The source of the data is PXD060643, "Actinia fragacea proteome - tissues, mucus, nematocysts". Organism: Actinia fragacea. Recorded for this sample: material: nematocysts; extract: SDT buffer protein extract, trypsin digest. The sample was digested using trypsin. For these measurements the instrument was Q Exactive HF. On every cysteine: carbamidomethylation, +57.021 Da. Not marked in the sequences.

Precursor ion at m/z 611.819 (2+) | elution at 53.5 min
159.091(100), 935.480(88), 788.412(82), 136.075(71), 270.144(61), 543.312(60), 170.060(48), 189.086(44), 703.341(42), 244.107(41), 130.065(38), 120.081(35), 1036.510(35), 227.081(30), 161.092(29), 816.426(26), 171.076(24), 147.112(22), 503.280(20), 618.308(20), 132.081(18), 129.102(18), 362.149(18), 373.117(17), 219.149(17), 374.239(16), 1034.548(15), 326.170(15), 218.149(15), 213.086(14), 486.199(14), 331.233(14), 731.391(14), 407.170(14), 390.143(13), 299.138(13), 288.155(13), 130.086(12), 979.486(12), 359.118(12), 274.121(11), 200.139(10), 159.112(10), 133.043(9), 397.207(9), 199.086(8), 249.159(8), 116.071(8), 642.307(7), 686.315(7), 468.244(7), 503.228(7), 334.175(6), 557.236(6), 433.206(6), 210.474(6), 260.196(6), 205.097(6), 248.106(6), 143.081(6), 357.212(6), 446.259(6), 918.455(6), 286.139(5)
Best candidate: TSVFGLDENLK, firm
Mods: none
Cleavages seen: 9 of 10
Protein: Major vault protein (LOC116290889, A0A6P8HMK9)
Observed mass: 1221.623 Da
Ions assigned:
159.091(100) [unassigned], 935.480(88) [y8], 788.412(82) [y7], 136.075(71) [unassigned], 270.144(61) [b3-H2O], 543.312(60) [unassigned], 170.060(48) [unassigned], 189.086(44) [b2], 703.341(42) [unassigned], 244.107(41) [unassigned], 130.065(38) [unassigned], 120.081(35) [imm F], 1036.510(35) [unassigned], 227.081(30) [unassigned], 161.092(29) [a2], 816.426(26) [unassigned], 171.076(24) [b2-H2O], 147.112(22) [y1], 503.280(20) [y4], 618.308(20) [y5], 132.081(18) [unassigned], 129.102(18) [y1-H2O], 362.149(18) [unassigned], 373.117(17) [unassigned], 219.149(17) [unassigned], 374.239(16) [y3], 1034.548(15) [y9], 326.170(15) [unassigned], 218.149(15) [unassigned], 213.086(14) [unassigned], 486.199(14) [unassigned], 331.233(14) [unassigned], 731.391(14) [y6], 407.170(14) [unassigned], 390.143(13) [unassigned], 299.138(13) [unassigned], 288.155(13) [b3], 130.086(12) [y1-NH3], 979.486(12) [unassigned], 359.118(12) [DEN internal], 274.121(11) [unassigned], 200.139(10) [unassigned], 159.112(10) [unassigned], 133.043(9) [unassigned], 397.207(9) [unassigned], 199.086(8) [unassigned], 249.159(8) [unassigned], 116.071(8) [unassigned], 642.307(7) [unassigned], 686.315(7) [unassigned], 468.244(7) [y8^2], 503.228(7) [unassigned], 334.175(6) [SVF internal], 557.236(6) [unassigned], 433.206(6) [FGLD internal], 210.474(6) [unassigned], 260.196(6) [y2], 205.097(6) [unassigned], 248.106(6) [unassigned], 143.081(6) [unassigned], 357.212(6) [y3-NH3], 446.259(6) [unassigned], 918.455(6) [y8-NH3], 286.139(5) [GLD internal]
Apparently also in the isolation window: WGYICPDIAK (2+, m/z 611.80): y2 218.149, b2 244.107, y3 331.233, b3 407.170, y4 446.259, y5 543.312, y6 703.341, y7 816.426, y8 979.486, y9 1036.510